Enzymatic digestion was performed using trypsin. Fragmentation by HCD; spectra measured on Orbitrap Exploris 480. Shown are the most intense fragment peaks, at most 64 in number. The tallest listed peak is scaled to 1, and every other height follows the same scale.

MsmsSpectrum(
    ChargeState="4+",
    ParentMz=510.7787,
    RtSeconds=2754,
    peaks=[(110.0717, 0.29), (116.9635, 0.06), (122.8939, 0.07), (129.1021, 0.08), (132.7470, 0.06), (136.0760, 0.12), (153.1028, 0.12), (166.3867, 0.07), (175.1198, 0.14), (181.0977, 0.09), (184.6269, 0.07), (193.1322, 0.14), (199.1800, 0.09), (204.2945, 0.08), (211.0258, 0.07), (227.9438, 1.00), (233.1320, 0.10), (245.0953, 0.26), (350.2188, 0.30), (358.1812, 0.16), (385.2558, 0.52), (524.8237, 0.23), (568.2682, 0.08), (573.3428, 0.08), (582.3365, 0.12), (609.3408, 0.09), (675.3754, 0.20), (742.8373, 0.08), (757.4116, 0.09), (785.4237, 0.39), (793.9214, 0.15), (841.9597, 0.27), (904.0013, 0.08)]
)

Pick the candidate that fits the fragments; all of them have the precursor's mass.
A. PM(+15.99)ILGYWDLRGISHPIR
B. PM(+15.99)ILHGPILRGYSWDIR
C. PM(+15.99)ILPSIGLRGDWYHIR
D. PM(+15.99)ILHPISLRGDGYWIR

Answer: A
Ion matches (b and y): 12 for A, 5 for B, 5 for C and 5 for D.

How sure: 99%
Annotation: 110.0717 imm. H, 136.0760 imm. Y, 175.1198 y1, 181.0977 b2-CH4SO, 193.1322 y3(2+), 245.0953 b2, 350.2188 y9(3+), 358.1812 b3, 385.2558 y3, 524.8237 y9(2+), 582.3365 y10(2+), 609.3408 y5, 675.3754 y11(2+), 785.4237 y13(2+), 841.9597 y14(2+)